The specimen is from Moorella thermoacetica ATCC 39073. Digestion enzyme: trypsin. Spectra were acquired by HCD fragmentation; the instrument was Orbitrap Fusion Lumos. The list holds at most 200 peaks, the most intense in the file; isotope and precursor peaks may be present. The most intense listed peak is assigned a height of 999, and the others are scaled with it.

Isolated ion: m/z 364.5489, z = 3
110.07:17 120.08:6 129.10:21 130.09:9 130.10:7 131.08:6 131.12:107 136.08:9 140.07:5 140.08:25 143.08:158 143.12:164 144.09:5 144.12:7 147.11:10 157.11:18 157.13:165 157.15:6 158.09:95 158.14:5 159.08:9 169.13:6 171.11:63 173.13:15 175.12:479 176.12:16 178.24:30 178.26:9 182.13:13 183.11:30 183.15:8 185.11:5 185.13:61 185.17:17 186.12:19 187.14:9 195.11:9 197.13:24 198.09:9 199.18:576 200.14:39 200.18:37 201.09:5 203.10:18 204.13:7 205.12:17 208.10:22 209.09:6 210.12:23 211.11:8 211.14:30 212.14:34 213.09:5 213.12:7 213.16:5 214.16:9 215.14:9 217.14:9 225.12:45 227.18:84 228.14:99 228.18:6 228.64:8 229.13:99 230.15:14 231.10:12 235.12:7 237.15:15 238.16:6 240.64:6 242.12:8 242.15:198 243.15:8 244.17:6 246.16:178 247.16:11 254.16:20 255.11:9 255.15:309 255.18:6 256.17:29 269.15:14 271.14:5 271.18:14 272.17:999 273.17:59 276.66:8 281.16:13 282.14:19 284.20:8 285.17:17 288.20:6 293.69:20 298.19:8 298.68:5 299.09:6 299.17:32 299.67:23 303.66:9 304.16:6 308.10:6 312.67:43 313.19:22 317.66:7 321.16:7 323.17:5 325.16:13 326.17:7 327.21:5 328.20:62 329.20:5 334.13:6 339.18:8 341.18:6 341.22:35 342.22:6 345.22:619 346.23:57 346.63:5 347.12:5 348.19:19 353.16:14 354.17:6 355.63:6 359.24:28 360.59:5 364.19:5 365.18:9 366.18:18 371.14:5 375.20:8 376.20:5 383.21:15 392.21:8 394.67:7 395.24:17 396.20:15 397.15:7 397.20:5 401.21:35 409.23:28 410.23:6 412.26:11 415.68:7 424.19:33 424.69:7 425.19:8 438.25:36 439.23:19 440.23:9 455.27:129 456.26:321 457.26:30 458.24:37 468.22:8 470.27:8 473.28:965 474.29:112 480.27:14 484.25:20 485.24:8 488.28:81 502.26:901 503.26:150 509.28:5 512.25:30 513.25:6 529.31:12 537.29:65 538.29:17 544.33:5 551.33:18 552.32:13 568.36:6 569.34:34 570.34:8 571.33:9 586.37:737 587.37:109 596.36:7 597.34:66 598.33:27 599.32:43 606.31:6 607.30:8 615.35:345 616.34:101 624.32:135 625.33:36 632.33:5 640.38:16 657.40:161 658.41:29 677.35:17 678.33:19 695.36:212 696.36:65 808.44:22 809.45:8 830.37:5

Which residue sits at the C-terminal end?
That is arginine (R).

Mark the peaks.
110.07	immonium H
143.12	a2
144.12	a2 13C
158.09	y1-NH3
171.11	b2
175.12	y1
176.12	y1 13C
205.12	y3²⁺
240.64	y4²⁺
254.16	y2-H2O
255.15	y2-NH3
269.15	y5²⁺
272.17	y2
273.17	y2 13C
284.20	b3
303.66	y6-H2O²⁺
304.16	y6-H2O²⁺ 13C
312.67	y6²⁺
339.18	y7-H2O²⁺
348.19	y7²⁺
353.16	int(SGAH)
354.17	int(SGAH) 13C
392.21	y3-NH3
409.23	y3
410.23	y3 13C
480.27	y4
537.29	y5
606.31	y6-H2O
607.30	y6-NH3
624.32	y6
625.33	y6 13C
677.35	y7-H2O
678.33	y7-NH3
695.36	y7
696.36	y7 13C
808.44	y8
809.45	y8 13C

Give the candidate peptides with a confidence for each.
AVIIASGAHPR 0.99